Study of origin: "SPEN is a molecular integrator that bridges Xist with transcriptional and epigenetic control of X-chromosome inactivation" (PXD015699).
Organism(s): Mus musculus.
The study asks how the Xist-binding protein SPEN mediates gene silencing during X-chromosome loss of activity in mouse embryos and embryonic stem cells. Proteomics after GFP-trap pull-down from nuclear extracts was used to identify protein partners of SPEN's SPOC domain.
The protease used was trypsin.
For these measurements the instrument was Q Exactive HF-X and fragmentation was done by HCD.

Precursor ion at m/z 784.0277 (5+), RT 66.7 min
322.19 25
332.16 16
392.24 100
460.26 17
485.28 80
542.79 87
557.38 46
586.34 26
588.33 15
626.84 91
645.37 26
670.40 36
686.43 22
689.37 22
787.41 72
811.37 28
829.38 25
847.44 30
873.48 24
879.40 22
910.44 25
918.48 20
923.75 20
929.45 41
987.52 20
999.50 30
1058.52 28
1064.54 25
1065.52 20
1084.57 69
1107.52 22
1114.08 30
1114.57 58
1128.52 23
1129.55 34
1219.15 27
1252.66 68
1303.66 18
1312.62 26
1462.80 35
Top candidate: KVPYAKPIPAQFQQAWMQNKVPIPAPNEVLNDRK
Confidence in the match: about even
Fragment matches: 645.37 [y5] | 873.48 [y7] | 987.52 [y8] | 1084.57 [y9] | 542.79 [y9 2+] | 1252.66 [y11] | 626.84 [y11 2+] | 1462.80 [y13] | 1114.08 [b19 2+] | 670.40 [b6-NH3] | 1219.15 [b21-NH3 2+] | 332.16 [int PYA] | 460.26 [int PYAK] | 1114.57 [b19 2+ 13C]